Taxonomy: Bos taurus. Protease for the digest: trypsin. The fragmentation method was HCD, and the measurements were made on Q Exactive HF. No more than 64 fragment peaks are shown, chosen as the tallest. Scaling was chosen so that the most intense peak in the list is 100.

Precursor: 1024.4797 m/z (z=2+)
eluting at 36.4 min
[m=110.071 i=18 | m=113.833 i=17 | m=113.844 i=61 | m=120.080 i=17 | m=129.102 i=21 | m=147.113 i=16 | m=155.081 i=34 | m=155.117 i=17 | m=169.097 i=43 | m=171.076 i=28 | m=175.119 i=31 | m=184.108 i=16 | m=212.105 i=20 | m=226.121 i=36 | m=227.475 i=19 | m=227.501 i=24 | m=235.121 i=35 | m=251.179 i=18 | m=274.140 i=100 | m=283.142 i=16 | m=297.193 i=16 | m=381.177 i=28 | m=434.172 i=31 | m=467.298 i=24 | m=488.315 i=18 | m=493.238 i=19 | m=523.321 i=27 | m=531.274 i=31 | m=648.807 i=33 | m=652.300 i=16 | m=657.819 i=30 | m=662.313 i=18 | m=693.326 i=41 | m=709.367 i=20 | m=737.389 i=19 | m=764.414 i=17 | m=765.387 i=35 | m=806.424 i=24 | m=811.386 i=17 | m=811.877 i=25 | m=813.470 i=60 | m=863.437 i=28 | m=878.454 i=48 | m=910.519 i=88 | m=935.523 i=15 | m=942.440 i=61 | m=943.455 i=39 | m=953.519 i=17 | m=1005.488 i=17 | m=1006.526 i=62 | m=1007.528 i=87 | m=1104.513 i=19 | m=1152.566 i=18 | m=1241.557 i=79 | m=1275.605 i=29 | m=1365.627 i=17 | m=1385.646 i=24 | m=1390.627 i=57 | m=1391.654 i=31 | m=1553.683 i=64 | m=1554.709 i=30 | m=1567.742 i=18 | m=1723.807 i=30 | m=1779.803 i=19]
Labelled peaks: 1241.557 b13-NH3, 1553.683 y13, 1390.627 y12, 226.121 b3, 155.081 b2, 175.119 y1, 531.274 y4, 1723.807 y15, 1275.605 y11, 1104.513 y9, 662.313 y5
Candidate: GPAVGIYN[Deamidated]GNVNTQMPMQR, high, 85%
Modified residues: deamidation on N8 | Molecular formula: C86H138N26O28S2 | Monoisotopic mass: 2046.9615 Da | Mass error: -8.1 ppm | Explained intensity: 21% | Bond coverage: 10 of 18 | From protein: CUB domain containing protein 1 (CDCP1, G3N093) | Location: 701-719 | Precursor neutral mass: 2046.945 Da